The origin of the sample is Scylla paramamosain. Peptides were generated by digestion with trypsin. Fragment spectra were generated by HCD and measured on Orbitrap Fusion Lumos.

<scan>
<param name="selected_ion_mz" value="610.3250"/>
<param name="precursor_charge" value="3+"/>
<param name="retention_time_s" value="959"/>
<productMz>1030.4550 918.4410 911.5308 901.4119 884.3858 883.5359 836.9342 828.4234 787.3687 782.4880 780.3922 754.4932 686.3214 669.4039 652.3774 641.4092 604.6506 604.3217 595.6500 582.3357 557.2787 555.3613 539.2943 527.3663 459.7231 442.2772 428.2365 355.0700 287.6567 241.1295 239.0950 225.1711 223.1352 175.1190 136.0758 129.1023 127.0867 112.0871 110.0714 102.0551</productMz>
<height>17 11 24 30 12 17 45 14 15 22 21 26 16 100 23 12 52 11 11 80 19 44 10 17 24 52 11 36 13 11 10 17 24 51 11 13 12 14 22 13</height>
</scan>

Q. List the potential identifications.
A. RLTAINLENTEENRR [confident, 99%]

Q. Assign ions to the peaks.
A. {"102.0551": "E immonium", "112.0871": "R-NH3 immonium", "127.0867": "b2-NH3++", "175.1190": "y1", "223.1352": "y3++", "287.6567": "y4++", "428.2365": "y3-NH3", "442.2772": "b4", "459.7231": "y7++", "527.3663": "a5", "555.3613": "b5", "557.2787": "y4-NH3", "604.3217": "p-H2O+++", "604.6506": "p-NH3+++", "641.4092": "a6", "652.3774": "b6-NH3", "669.4039": "b6", "686.3214": "y5-NH3", "754.4932": "a7", "780.3922": "y13++", "782.4880": "b7", "787.3687": "y6-NH3", "828.4234": "y14-NH3++", "836.9342": "y14++", "883.5359": "a8", "901.4119": "y7-NH3", "911.5308": "b8", "918.4410": "y7", "1030.4550": "y8-NH3"}